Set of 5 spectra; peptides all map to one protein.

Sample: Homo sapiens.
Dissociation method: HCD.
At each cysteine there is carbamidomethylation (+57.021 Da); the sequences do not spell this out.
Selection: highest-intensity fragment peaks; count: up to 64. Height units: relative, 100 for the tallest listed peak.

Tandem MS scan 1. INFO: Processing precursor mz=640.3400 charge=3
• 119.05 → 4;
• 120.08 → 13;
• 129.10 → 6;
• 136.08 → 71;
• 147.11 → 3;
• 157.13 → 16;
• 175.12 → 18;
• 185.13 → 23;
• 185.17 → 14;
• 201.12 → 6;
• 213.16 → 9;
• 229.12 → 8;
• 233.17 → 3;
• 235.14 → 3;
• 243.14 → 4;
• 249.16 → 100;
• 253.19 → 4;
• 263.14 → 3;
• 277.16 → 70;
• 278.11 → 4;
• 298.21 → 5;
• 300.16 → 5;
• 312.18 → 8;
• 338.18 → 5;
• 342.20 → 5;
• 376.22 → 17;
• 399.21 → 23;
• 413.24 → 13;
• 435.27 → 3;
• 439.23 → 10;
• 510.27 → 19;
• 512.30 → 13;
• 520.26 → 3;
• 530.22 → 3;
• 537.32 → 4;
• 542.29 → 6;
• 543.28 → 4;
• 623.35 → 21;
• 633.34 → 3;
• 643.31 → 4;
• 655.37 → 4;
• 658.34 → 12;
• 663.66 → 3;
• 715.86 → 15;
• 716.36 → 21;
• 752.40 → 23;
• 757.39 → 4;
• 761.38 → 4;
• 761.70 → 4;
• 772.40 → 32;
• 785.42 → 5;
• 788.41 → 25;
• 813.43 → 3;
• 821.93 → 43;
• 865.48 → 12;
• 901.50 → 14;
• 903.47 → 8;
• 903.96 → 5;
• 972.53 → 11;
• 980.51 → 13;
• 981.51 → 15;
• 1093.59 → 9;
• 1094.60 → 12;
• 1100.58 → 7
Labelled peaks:
| m/z | ion |
|---|---|
| 120.08 | immonium F |
| 136.08 | immonium Y |
| 157.13 | AL-CO internal |
| 175.12 | y1 |
| 185.13 | AL internal |
| 185.17 | VI-CO internal |
| 201.12 | LS internal |
| 213.16 | VI internal |
| 229.12 | ID internal |
| 235.14 | YV-CO internal |
| 243.14 | EL internal |
| 249.16 | a2 |
| 263.14 | YV internal |
| 277.16 | b2 |
| 312.18 | y2 |
| 338.18 | LSH internal |
| 376.22 | b3 |
| 399.21 | y3 |
| 512.30 | y4 |
| 542.29 | y9-NH3 2+ |
| 658.34 | y11 2+ |
| 715.86 | y12 2+ |
| 716.36 | y12 2+ isotope |
| 772.40 | y13 2+ |
| 788.41 | y6 |
| 813.43 | y14-NH3 2+ |
| 821.93 | y14 2+ |
| 901.50 | y7 |
| 903.47 | y15 2+ |
| 972.53 | y8 |
| 1100.58 | y9 |
Candidates:
1) LYVIDSQQALFELSHR (prob. 0.99)

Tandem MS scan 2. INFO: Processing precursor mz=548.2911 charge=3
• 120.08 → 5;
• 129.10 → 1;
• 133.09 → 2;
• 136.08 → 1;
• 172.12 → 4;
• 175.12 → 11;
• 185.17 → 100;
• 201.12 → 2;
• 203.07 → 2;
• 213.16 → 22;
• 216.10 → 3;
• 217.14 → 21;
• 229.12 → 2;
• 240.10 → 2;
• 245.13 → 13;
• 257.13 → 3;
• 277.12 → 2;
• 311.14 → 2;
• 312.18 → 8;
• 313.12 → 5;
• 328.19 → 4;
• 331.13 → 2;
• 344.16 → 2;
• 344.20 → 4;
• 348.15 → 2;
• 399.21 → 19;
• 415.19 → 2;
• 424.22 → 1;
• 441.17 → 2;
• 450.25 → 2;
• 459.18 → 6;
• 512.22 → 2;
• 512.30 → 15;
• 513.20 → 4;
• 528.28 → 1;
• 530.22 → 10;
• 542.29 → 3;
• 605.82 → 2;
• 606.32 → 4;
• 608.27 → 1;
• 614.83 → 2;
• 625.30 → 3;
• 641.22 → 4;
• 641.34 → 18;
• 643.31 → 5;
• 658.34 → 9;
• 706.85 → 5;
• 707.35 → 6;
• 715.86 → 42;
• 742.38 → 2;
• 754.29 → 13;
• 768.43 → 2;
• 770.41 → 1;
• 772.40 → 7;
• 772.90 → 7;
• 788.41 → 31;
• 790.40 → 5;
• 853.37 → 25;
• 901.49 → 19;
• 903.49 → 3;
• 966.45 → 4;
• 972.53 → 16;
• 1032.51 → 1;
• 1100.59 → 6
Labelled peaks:
| m/z | ion |
|---|---|
| 120.08 | immonium F |
| 175.12 | y1 |
| 185.17 | a2 |
| 201.12 | LS internal |
| 203.07 | DS internal |
| 213.16 | b2 |
| 216.10 | SQ internal |
| 229.12 | ID internal |
| 257.13 | QQ internal |
| 277.12 | FE internal |
| 312.18 | y2 |
| 313.12 | DSQ-H2O internal |
| 328.19 | b3 |
| 331.13 | DSQ internal |
| 344.16 | SQQ internal |
| 399.21 | y3 |
| 415.19 | SQQA internal |
| 459.18 | DSQQ internal |
| 512.30 | y4 |
| 542.29 | precursor-H2O 3+ |
| 605.82 | y10-H2O 2+ |
| 614.83 | y10 2+ |
| 641.34 | y5 |
| 658.34 | y11 2+ |
| 706.85 | y12-H2O 2+ |
| 707.35 | y12-NH3 2+ |
| 715.86 | y12 2+ |
| 742.38 | b7 |
| 772.40 | y13 2+ |
| 772.90 | y13 2+ isotope |
| 788.41 | y6 |
| 901.49 | y7 |
| 972.53 | y8 |
| 1100.59 | y9 |
Candidates:
1) VIDSQQALFELSHR (prob. 0.99)

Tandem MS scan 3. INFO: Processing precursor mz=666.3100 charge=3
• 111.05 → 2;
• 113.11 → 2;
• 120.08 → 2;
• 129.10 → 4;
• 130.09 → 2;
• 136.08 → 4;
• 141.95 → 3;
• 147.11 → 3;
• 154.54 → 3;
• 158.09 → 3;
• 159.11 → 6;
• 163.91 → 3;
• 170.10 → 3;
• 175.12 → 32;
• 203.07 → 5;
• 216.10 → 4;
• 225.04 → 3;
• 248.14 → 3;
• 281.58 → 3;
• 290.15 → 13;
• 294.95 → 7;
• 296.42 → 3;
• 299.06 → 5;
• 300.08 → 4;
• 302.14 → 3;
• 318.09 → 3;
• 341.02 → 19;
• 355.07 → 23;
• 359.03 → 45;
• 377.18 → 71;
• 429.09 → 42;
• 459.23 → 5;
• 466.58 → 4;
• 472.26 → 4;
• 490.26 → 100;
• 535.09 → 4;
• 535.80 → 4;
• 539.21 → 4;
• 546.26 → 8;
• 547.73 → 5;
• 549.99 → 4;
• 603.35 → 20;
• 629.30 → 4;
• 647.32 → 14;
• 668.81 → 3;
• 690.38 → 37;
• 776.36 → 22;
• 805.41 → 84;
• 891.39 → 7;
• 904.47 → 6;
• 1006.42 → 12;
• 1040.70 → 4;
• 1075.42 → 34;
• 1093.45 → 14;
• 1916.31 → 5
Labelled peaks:
| m/z | ion |
|---|---|
| 158.09 | y1-NH3 |
| 175.12 | y1 |
| 203.07 | DS internal |
| 216.10 | SQ internal |
| 290.15 | y2 |
| 300.08 | DDS-H2O internal |
| 318.09 | DDS internal |
| 377.18 | y3 |
| 459.23 | b4 |
| 472.26 | y4-H2O |
| 490.26 | y4 |
| 546.26 | b5 |
| 603.35 | y5 |
| 629.30 | b6-H2O |
| 690.38 | y6 |
| 776.36 | b7 |
| 805.41 | y7 |
| 891.39 | b8 |
| 904.47 | y8 |
| 1006.42 | b9 |
| 1075.42 | b10-H2O |
| 1093.45 | b10 |
Candidates:
1) RSQSSTEDDSVDSLLSDR (prob. 0.99)

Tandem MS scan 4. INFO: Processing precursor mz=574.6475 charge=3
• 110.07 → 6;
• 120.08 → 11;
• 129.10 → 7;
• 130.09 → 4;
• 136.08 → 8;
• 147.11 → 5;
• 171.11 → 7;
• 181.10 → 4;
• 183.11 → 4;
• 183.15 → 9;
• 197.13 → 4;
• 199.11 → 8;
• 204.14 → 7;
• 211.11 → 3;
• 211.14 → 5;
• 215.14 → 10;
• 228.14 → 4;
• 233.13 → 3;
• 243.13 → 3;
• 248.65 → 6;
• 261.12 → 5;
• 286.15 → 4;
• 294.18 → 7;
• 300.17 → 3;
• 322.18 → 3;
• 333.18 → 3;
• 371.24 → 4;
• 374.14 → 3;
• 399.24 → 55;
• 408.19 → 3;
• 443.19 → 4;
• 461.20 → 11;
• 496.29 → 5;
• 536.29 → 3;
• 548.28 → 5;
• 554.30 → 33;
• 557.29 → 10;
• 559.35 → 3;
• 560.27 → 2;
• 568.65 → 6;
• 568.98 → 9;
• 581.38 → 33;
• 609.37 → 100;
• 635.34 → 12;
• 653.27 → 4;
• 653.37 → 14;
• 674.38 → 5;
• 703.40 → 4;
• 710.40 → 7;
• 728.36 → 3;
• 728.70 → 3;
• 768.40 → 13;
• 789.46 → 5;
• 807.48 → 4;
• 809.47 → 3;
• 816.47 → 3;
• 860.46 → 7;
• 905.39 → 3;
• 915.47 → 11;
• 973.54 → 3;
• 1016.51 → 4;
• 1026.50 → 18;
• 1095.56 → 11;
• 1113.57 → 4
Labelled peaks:
| m/z | ion |
|---|---|
| 120.08 | immonium F |
| 129.10 | y1-H2O |
| 130.09 | y1-NH3 |
| 136.08 | immonium Y |
| 147.11 | y1 |
| 171.11 | PT-CO internal |
| 181.10 | PT-H2O internal |
| 183.15 | LP-CO internal |
| 197.13 | VP internal |
| 199.11 | PT internal |
| 211.14 | LP internal |
| 215.14 | EL-CO internal |
| 233.13 | PY-CO internal |
| 243.13 | EL internal |
| 248.65 | b4 2+ |
| 261.12 | PY internal |
| 286.15 | b2 |
| 294.18 | y2 |
| 371.24 | a3 |
| 399.24 | b3 |
| 408.19 | PYF internal |
| 461.20 | PTFD internal |
| 496.29 | b4 |
| 536.29 | y4-H2O |
| 548.28 | y9-H2O 2+ |
| 554.30 | y4 |
| 557.29 | y9 2+ |
| 560.27 | PTFDV internal |
| 568.65 | precursor-H2O 3+ |
| 568.98 | precursor-H2O 3+ isotope |
| 581.38 | a5 |
| 609.37 | b5 |
| 653.37 | y5 |
| 768.40 | y6 |
| 789.46 | b7-H2O |
| 807.48 | b7 |
| 915.47 | y7 |
| 1016.51 | y8 |
| 1095.56 | y9-H2O |
| 1113.57 | y9 |
Candidates:
1) RELPLPTFDVPYFK (prob. 0.99)

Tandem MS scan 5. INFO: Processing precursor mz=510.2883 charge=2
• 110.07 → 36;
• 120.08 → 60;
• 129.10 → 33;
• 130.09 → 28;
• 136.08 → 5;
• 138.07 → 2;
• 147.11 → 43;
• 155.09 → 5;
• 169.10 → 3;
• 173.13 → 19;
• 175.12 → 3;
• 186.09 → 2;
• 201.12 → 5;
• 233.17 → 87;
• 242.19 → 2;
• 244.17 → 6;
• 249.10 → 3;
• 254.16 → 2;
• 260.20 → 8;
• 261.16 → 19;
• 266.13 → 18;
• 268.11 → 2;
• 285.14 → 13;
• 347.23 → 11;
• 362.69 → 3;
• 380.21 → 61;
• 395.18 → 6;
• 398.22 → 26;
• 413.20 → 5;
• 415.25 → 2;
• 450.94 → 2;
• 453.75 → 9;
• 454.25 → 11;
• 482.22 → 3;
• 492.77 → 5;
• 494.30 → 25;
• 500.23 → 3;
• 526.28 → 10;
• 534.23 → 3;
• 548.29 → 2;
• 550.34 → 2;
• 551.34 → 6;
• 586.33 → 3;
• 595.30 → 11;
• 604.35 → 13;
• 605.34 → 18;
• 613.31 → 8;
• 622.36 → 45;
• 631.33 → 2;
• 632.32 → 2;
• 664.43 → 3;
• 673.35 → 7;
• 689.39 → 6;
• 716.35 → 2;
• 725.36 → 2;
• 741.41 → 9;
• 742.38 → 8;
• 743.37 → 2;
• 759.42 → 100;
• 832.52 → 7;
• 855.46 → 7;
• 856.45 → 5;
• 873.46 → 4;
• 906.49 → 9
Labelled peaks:
| m/z | ion |
|---|---|
| 110.07 | immonium H |
| 120.08 | immonium F |
| 129.10 | y1-H2O |
| 130.09 | y1-NH3 |
| 147.11 | y1 |
| 173.13 | SL-CO internal |
| 201.12 | SL internal |
| 233.17 | a2 |
| 242.19 | y2-H2O |
| 260.20 | y2 |
| 261.16 | b2 |
| 266.13 | HQ internal |
| 285.14 | FH internal |
| 347.23 | y3 |
| 380.21 | y6 2+ |
| 398.22 | b3 |
| 413.20 | FHQ internal |
| 453.75 | y7 2+ |
| 494.30 | y4 |
| 526.28 | b4 |
| 604.35 | y5-H2O |
| 622.36 | y5 |
| 673.35 | b5 |
| 741.41 | y6-H2O |
| 759.42 | y6 |
| 855.46 | b7-H2O |
| 873.46 | b7 |
| 906.49 | y7 |
Candidates:
1) LFHQFSLK (prob. 0.99)

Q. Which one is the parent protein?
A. Rap guanine nucleotide exchange factor 5 (RAPGEF5, Q92565).

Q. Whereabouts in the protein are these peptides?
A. RELPLPTFDVPYFK (25-38), RSQSSTEDDSVDSLLSDR (52-69), LFHQFSLK (220-227), LYVIDSQQALFELSHR (560-575), VIDSQQALFELSHR (562-575).

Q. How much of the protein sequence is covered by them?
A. 10% (56 of 580 residues).